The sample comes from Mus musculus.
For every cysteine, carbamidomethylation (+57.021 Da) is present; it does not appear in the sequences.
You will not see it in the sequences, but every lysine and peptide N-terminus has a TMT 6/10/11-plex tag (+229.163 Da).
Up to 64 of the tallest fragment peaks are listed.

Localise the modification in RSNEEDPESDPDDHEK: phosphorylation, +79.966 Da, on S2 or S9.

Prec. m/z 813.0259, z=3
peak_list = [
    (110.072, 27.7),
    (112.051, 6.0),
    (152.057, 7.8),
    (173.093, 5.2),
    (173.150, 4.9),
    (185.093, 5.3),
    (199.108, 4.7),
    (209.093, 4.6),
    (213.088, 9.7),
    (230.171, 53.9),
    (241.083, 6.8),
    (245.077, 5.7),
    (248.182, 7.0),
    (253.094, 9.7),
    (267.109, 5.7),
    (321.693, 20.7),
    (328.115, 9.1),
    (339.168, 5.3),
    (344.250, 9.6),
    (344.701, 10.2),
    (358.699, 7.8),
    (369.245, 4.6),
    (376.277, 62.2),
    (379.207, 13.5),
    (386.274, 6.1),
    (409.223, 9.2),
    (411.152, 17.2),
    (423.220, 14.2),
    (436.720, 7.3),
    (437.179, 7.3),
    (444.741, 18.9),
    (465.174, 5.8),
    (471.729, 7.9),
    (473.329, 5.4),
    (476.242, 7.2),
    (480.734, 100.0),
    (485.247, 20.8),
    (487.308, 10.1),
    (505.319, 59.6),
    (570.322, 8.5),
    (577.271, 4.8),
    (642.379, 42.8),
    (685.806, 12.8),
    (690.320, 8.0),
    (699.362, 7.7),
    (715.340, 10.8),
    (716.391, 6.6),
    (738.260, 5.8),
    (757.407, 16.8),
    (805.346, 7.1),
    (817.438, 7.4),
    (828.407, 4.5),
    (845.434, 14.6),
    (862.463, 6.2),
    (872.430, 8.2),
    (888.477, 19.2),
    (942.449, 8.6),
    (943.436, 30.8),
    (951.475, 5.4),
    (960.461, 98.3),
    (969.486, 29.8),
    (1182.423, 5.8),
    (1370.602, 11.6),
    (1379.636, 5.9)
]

The modification is assigned to S9: RSNEEDPES[Phospho]DPDDHEK. Agreement with b6 2+ at 480.734, b5 at 845.434 and b6 at 960.461 is found for S9 but not for S2.

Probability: 0.99
Labelled peaks: 110.072: immonium H, 185.093: internal DP-CO, 213.088: internal DP, 230.171: intact tag, 245.077: internal ED, 253.094: internal DH, 267.109: internal HE, 321.693: y3 2+, 328.115: internal DPD, 358.699: b4 2+, 376.277: y1, 379.207: y4 2+, 386.274: b1, 423.220: b5 2+, 436.720: y5 2+, 465.174: internal PDDH, 471.729: b6-H2O 2+, 476.242: y6-H2O 2+, 480.734: b6 2+, 485.247: y6 2+, 487.308: y2-H2O, 505.319: y2, 570.322: b3-NH3, 577.271: y8-H3PO4 2+, 642.379: y3, 685.806: b10-H3PO4 2+, 690.320: y10-H3PO4 2+, 699.362: b4-NH3, 716.391: b4, 757.407: y4, 817.438: a5, 828.407: b5-NH3, 845.434: b5, 872.430: y5, 942.449: b6-H2O, 943.436: b6-NH3, 951.475: y6-H2O, 960.461: b6, 969.486: y6, 1370.602: b10-H3PO4, 1379.636: y10-H3PO4